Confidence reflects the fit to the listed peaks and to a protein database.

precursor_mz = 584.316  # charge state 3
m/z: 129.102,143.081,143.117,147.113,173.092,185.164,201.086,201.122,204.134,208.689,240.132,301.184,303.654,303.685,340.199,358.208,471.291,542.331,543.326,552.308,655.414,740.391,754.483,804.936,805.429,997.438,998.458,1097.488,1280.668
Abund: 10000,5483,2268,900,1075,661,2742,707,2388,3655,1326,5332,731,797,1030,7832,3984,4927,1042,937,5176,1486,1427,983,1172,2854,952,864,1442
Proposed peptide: AAAEKPDQGEVLAIGPGK
Confidence: 0.99
Modifications: none
Elemental formula: C76H127N21O26
Theoretical neutral mass: 1749.9261 Da
Share of listed intensity explained: 74%
Cleavages seen: 9 of 17
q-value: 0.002
Measured neutral mass: 1749.926 Da
Specificity: one end was not made by the enzyme
Order not fixed by the main ion series: A3-E10
Fragment matches: {"y1-H2O+": 129.10, "b2+": 143.08, "y1+": 147.11, "int. AE-CO": 173.09, "int. AE": 201.09, "y2+": 204.13, "y3+": 301.18, "y4-H2O+": 340.20, "y4+": 358.21, "y5+": 471.29, "y6+": 542.33, "y7+": 655.41, "y8+": 754.48, "y16++": 804.94, "b13+": 1280.67}

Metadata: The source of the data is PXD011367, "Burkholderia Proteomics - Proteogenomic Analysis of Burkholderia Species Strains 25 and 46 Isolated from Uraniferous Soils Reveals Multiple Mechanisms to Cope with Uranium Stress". Sample organism: Burkholderia sp. H5.7(2011). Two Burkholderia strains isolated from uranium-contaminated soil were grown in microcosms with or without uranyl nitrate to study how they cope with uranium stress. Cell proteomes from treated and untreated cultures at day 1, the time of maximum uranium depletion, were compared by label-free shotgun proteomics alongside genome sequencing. Sample details: strain: SRS-46; genome: SAMN08567954; material: cells; treatment: untreated (no uranium); dose: 0 µM uranium; time: 1 day; medium: 4 M medium with 0.04% yeast extract. The digestion used trypsin. MS/MS acquired on Q Exactive.